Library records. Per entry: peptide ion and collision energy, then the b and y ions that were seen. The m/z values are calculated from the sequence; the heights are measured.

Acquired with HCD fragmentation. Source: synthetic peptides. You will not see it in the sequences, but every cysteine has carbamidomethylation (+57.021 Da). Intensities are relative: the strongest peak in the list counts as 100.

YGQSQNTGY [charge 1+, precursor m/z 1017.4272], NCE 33
182.081 8 y1
221.092 23 b2
239.103 10 y2
340.150 6 y3
349.151 94 b3
436.183 100 b4
454.193 13 y4
564.241 84 b5
582.252 18 y5
669.284 14 y6
678.284 26 b6
779.332 27 b7
836.353 8 b8

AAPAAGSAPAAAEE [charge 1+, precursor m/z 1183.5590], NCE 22
240.134 2 b3
311.171 3 b4
382.208 3 b5
439.230 2 b6
526.262 7 b7
587.267 100 y6
597.299 34 b8
658.304 14 y7
694.352 4 b9
745.336 3 y8
765.389 10 b10
802.358 8 y9
836.426 18 b11
873.395 6 y10
907.463 15 b12
1036.506 10 b13
1041.485 33 y12

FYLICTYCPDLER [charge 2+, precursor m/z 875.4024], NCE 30
175.119 6 y1
304.162 2 y2
311.139 81 b2
417.246 12 y3
424.223 49 b3
537.307 4 b4
607.252 7 y9++
629.325 24 y5
663.794 2 y10++
789.356 25 y6
952.419 26 y7
1053.467 39 y8
1213.498 100 y9
1326.582 36 y10
1439.666 13 y11

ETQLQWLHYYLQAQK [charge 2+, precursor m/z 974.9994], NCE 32
147.113 41 y1
275.171 25 y2
346.208 64 y3
359.156 67 b3
457.243 29 y7++
472.240 34 b4
474.267 34 y4
587.351 34 y5
600.299 30 b5
739.383 15 y11++
750.414 43 y6
786.378 21 b6
795.925 16 y12++
859.954 12 y13++
899.462 13 b7
913.478 63 y7
1036.521 23 b8
1050.537 100 y8
1163.621 62 y9
1199.584 29 b9
1349.700 65 y10
1362.648 31 b10
1475.732 40 b11
1477.759 20 y11
1590.843 18 y12
1603.790 23 b12

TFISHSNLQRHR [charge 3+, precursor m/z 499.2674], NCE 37
175.119 41 y1
249.123 32 b2
312.178 13 y2
412.236 4 y6++
455.752 23 y7++
468.279 1 y3
524.281 27 y8++
567.797 100 y9++
596.338 2 y4
624.339 78 y10++
697.874 10 y11++
709.422 1 y5
910.497 4 y7

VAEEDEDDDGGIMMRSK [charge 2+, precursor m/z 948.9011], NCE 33
171.113 58 b2
234.145 5 y2
300.155 26 b3
390.246 18 y3
429.198 18 b4
521.286 29 y4
544.225 8 b5
652.327 47 y5
734.806 11 y13++
799.327 16 y14++
822.432 8 y7
863.848 21 y15++
879.454 100 y8
899.367 24 y16++
994.481 45 y9
1109.508 39 y10
1224.535 39 y11
1353.577 21 y12
1468.604 16 y13

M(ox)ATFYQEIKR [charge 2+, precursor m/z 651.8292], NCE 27
175.119 31 y1
219.080 95 b2
303.214 19 y2
320.127 33 b3
416.298 16 y3
418.735 5 y6++
467.196 6 b4
492.269 13 y7++
542.793 67 y8++
545.341 23 y4
578.311 13 y9++
630.259 8 b5
673.399 57 y5
758.318 3 b6
836.462 94 y6
887.360 6 b7
983.531 100 y7
1000.444 4 b8
1084.579 99 y8
1155.616 17 y9

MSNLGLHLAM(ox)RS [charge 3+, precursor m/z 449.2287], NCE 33
106.050 9 y1
219.080 29 b2
262.151 10 y2
297.157 8 y5++
333.123 10 b3
365.687 91 y6++
377.189 4 b7++
409.186 15 y3
422.229 21 y7++
450.740 62 y8++
480.223 71 y4
507.282 52 y9++
564.303 44 y10++
593.308 80 y5
607.819 100 y11++
730.366 66 y6
843.451 12 y7
900.472 42 y8
1013.556 8 y9

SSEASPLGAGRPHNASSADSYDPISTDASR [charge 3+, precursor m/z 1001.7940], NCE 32
175.071 9 b2
175.119 6 y1
304.114 14 b3
333.188 20 y3
375.151 14 b4
423.719 6 y8++
448.215 2 y4
462.183 7 b5
549.263 2 y5
624.310 3 b13++
636.295 13 y6
716.850 2 b15++
749.379 5 y7
760.366 3 b16++
800.378 2 b9
803.882 2 b17++
839.401 4 b18++
846.432 100 y8
896.914 4 b19++
940.430 5 b20++
961.458 14 y9
1013.501 10 b11
1079.475 5 b22++
1102.502 9 y21++
1124.522 6 y10
1138.020 5 y22++
1166.531 16 y23++
1211.554 17 y11
1223.073 3 y24++
1247.613 2 b13
1271.599 28 y25++
1315.115 7 y26++
1326.581 5 y12
1350.634 4 y27++
1397.618 4 y13
1484.650 2 y14
1571.682 3 y15

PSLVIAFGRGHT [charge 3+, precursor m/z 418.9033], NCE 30
120.066 21 y1
185.092 35 b2
257.124 3 y2
298.176 24 b3
314.146 3 y3
337.672 10 y6++
373.191 17 y7++
397.245 27 b4
429.733 28 y8++
479.267 14 y9++
510.329 6 b5
527.268 38 y5
535.809 7 y10++
579.325 11 y11++
581.366 3 b6
674.337 63 y6
745.374 100 y7
858.458 62 y8
957.526 16 y9

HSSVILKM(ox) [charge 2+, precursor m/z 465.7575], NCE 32
166.053 100 y1
225.098 82 b2
294.148 57 y2
312.130 16 b3
407.232 24 y3
411.199 41 b4
520.316 6 y4
524.283 60 b5
637.367 29 b6
706.417 13 y6
765.462 6 b7
793.449 10 y7

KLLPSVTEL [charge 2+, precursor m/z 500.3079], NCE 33
132.102 100 y1
242.186 11 b2
261.145 12 y2
355.270 86 b3
362.192 19 y3
370.239 5 b7++
452.323 5 b4
539.355 52 b5
638.424 81 b6
645.345 40 y6
739.471 51 b7
758.429 4 y7
868.514 63 b8

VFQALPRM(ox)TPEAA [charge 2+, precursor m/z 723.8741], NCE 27
161.092 8 y2
247.144 19 b2
375.203 32 b3
387.187 24 y4
446.240 36 b4
488.235 2 y5
501.258 2 y9++
530.784 2 b9++
559.324 18 b5
600.806 9 y11++
643.832 9 b11++
656.377 2 b6
674.340 5 y12++
679.350 9 b12++
791.372 3 y7
888.424 100 y8
959.513 3 b8
1001.508 23 y9
1060.561 22 b9
1072.546 31 y10
1200.604 13 y11
1286.656 4 b11

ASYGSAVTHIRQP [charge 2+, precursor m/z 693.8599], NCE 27
116.071 13 y1
159.076 6 b2
379.161 11 b4
400.230 52 y3
461.267 10 y8++
504.783 16 y9++
513.314 25 y4
533.294 24 y10++
537.230 15 b6
572.299 19 b11++
614.825 68 y11++
636.328 100 b12++
650.373 48 y5
658.341 37 y12++
751.421 90 y6
850.489 42 y7
874.405 15 b9
921.526 27 y8
987.489 19 b10
1008.559 20 y9
1065.580 30 y10
1143.591 16 b11